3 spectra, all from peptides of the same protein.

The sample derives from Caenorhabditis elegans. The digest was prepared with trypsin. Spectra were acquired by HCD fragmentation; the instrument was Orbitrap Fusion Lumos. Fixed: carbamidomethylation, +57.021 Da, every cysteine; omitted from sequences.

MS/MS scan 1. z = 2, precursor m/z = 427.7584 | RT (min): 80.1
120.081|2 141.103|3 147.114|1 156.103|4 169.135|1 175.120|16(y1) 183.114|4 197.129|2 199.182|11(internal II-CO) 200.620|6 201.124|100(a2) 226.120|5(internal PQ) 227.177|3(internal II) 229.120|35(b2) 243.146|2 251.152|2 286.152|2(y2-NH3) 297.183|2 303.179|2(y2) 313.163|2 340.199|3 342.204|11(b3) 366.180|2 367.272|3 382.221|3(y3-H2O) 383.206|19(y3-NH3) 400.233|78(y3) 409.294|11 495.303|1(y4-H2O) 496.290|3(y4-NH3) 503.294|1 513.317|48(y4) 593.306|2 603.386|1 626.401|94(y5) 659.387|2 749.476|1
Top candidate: DIIIPQR
Probability correct: 0.99

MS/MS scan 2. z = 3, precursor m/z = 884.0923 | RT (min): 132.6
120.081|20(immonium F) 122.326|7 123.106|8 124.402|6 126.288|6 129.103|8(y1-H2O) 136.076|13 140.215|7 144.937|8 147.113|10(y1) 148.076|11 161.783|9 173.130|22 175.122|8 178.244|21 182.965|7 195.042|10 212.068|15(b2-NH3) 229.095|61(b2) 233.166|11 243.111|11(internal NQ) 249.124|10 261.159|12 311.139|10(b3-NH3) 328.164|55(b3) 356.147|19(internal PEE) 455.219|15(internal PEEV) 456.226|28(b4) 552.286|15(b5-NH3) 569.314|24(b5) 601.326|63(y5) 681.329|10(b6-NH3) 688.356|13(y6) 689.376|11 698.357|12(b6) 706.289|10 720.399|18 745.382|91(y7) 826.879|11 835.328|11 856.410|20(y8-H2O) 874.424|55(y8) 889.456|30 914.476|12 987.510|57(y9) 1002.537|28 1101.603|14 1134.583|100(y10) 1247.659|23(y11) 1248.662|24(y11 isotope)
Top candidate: NNVQIEFDNSNQIFLEGSPEEVK
Probability correct: 0.99

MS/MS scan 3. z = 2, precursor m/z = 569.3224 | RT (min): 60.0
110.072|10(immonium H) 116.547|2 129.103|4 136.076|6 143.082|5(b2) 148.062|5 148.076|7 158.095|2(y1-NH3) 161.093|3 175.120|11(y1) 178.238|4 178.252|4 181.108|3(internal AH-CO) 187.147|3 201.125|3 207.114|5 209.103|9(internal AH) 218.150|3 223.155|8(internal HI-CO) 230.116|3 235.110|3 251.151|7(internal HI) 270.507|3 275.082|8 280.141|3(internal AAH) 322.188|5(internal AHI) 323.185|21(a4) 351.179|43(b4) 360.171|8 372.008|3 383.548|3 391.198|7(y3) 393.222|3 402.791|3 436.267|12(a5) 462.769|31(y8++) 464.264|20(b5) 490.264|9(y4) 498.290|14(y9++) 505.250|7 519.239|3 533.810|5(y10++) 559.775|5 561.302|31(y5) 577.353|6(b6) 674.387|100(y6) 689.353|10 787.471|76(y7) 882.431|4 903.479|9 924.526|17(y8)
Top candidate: AAAHILAVSER
Probability correct: 0.99

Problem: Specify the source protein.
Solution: K Homology domain-containing protein (vgln-1, Q17832).

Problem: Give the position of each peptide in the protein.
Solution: AAAHILAVSER (193-203), NNVQIEFDNSNQIFLEGSPEEVK (379-401), DIIIPQR (494-500).

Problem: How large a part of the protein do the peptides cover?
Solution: They cover 41 of 1220 residues (3%).